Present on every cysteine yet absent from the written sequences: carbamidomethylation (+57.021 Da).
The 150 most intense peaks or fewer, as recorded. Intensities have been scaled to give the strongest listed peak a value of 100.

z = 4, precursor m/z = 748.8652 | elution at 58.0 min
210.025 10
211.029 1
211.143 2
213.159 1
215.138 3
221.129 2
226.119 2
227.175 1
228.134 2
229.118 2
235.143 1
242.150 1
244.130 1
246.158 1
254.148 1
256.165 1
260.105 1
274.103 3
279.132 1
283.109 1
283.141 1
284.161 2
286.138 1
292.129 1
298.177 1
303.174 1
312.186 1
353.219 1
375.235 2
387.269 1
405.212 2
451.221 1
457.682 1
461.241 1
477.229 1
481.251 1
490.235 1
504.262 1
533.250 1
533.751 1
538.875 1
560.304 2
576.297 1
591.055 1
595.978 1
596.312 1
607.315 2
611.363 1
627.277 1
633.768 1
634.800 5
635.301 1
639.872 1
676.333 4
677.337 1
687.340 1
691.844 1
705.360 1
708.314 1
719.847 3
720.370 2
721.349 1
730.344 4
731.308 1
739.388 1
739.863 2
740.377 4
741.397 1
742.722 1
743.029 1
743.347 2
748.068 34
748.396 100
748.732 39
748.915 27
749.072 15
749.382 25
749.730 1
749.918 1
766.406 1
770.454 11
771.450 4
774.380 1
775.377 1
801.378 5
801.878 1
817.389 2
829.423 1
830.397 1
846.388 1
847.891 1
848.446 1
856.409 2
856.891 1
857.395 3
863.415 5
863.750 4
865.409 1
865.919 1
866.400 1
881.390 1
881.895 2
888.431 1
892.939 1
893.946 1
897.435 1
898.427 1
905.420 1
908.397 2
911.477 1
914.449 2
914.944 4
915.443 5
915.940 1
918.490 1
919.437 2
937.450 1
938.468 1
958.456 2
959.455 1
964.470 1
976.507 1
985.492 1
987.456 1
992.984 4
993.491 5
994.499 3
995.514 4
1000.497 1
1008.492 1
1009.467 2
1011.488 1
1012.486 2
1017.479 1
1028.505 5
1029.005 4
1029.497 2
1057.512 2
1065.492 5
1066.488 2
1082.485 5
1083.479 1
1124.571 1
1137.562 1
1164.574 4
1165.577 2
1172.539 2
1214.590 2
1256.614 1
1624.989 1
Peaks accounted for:
AGV internal	228.134
GVV internal	256.165
PGQ internal	283.141
YAG internal	292.129
y3	375.235
b3	405.212
y11 3+	451.221
b10 2+	533.250
b10 2+ isotope	533.751
y5	611.363
y11 2+	676.333
b6	687.340
y12 2+	719.847
b7	774.380
b7 isotope	775.377
y13 2+	801.378
y13 2+ isotope	801.878
y14-H2O 2+	856.409
y14-NH3 2+	856.891
y23 3+	863.415
y23 3+ isotope	863.750
y14 2+	865.409
y15 2+	914.944
y15 2+ isotope	915.443
y15 2+ 2nd isotope	915.940
b8-H2O	919.437
b8	937.450
y16 2+	964.470
y17 2+	992.984
y17 2+ isotope	993.491
b9	1008.492
y18 2+	1028.505
y18 2+ isotope	1029.005
b10	1065.492
b10 isotope	1066.488
b11	1164.574
b11 isotope	1165.577
y10	1214.590
Call: KFEPGQSYAGVVQYSHSQMQEHVSLR
Match confidence: confident, 99%
Monoisotopic mass: 2991.4297 Da | Precursor error: +0.7 ppm | Source protein: Collagen alpha-1(VI) chain (COL6A1, P12109) | Protein positions: 652-677

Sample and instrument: This sample is of Homo sapiens origin. The sample: material: lung tissue; clinical group: lung adenocarcinoma tumor; method: nanoLC-MS/MS, Q Exactive Plus, data-dependent, label-free. Fragmentation was carried out by HCD.